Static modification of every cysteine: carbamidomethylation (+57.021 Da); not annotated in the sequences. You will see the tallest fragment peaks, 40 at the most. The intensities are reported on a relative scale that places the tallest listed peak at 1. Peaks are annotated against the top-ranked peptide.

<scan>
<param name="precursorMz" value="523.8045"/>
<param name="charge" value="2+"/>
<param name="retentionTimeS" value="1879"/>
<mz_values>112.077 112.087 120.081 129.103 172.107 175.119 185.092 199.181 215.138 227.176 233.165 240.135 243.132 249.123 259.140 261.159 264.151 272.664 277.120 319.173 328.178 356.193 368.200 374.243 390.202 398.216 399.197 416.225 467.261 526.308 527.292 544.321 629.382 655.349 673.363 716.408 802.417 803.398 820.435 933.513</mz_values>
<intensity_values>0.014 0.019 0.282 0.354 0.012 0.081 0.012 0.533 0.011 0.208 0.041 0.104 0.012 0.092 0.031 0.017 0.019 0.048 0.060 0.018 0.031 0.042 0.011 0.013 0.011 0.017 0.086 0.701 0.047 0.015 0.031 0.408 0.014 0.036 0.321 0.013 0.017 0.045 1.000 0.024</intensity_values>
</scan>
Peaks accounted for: 175.12 [y1 +R], 319.17 [y3 +SG], 416.23 [y4 +P], 544.32 [y5 +K], 272.66 [y5++], 673.36 [y6 +E], 820.44 [y7 +F], 933.51 [y8 +I], 467.26 [y8++], 227.18 [b2 +LI], 374.24 [b3 +F], 398.22 [y4-H2O], 399.20 [y4-NH3], 526.31 [y5-H2O], 527.29 [y5-NH3], 264.15 [y5-NH3++], 655.35 [y6-H2O], 328.18 [y6-H2O++], 802.42 [y7-H2O], 803.40 [y7-NH3], 199.18 [a2], 185.09 [int PS], 233.17 [int IF-CO], 249.12 [int FE-CO], 261.16 [int IF], 277.12 [int FE], 390.20 [int IFE], 112.09 [R-NH3 immonium], 120.08 [F immonium]
Potential peptides:
1. LIFEKPSGR | 99%
Modified residues: none
Bonds covered: 7 of 8
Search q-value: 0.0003
Source protein: Coenzyme A disulfide reductase (TPE_2679, S6A585)
Residues: 378-386
Residues whose order the peaks leave open: S7-G8

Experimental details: Conditions of this sample: organism: Treponema pedis; material: cell pellet. enzyme=trypsin. Tandem mass spectra were obtained on Q Exactive.